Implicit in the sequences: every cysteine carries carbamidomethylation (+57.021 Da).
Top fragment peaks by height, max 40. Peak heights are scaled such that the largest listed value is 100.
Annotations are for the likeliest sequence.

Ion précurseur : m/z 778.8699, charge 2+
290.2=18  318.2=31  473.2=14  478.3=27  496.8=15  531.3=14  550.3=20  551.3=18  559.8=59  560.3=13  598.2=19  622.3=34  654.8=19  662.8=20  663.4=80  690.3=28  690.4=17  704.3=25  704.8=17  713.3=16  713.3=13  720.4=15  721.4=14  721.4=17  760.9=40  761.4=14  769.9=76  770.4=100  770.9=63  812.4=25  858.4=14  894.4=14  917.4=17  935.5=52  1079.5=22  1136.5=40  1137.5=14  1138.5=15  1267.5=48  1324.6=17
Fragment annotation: y3 +GTL = 290.2 | y5 +GM = 478.3 | y7 +GS = 622.3 | y11 = 894.4 | b5 = 550.3 | b6 +L = 663.4 | b7 +G = 720.4 | b10 +GGT = 935.5 | b11 2+ +G = 496.8 | b12 +S = 1079.5 | b13 +G = 1136.5 | b14 +M = 1267.5 | b15 +G = 1324.6 | b15 2+ = 662.8 | b16 2+ +T = 713.3 | b10-H2O = 917.4 | precursor-H2O 2+ = 769.9 | b13 isotope = 1137.5
Call: [Gln->pyro-Glu]-QLTHSLGGGTGSGMGTL
Probability: 0.99
Chemical formula: C64H105N19O24S
Measured neutral mass: 1555.725 Da

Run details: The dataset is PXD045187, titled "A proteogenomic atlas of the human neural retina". The sample is from Homo sapiens. Retina homogenised, reduced/alkylated, in-solution digestion with trypsin, chymotrypsin or LysC+AspN; Evosep One C18 (30 samples/day), timsTOF Pro 2, positive mode dda-PASEF. Sample conditions: material: neural retina; clinical group: healthy (no visual impairment). The proteins had been digested by chymotrypsin. Instrument: timsTOF Pro 2. Low-resolution MS/MS; allow 0.5 m/z on fragment masses.